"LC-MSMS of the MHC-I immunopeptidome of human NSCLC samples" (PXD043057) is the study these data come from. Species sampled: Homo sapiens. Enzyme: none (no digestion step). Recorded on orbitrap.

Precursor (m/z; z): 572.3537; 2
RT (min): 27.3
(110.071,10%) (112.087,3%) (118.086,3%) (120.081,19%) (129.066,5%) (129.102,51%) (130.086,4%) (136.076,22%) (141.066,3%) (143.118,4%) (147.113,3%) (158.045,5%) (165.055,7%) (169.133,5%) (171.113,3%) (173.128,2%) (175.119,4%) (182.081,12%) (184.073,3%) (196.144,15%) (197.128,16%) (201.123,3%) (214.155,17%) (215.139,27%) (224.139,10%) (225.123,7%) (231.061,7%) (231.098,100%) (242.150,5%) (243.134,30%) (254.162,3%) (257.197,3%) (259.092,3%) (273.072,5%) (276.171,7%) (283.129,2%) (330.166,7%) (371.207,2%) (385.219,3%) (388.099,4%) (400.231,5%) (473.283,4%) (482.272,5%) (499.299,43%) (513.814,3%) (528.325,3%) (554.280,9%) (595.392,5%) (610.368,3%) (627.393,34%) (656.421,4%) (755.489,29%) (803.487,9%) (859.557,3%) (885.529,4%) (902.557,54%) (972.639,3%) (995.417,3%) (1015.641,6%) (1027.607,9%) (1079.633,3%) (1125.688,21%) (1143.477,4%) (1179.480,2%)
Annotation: 118.086 = y1 +V; 499.299 = y4 +PRQ; 627.393 = y5 +K; 755.489 = y6 +K; 902.557 = y7 +F; 1015.641 = y8 +L; 242.150 = b2 +QL; 513.814 = b8++; 385.219 = y3-NH3; 482.272 = y4-NH3; 610.368 = y5-NH3; 885.529 = y7-NH3; 224.139 = b2-H2O; 225.123 = b2-NH3; 371.207 = b3-H2O; 214.155 = a2; 112.087 = imm. R-NH3; 120.081 = imm. F
Candidate peptides: {"QLFKKPRQV": "almost certain"}
Modifications: none | Molecular formula: C53H90N16O12 | Monoisotopic mass: 1142.6924 Da | Matched intensity: 35% | Protein match: Splicing factor ESS-2 homolog (ESS2, Q96DF8) | Residues: 236-244 | Order not shown by the fragments: P6-Q8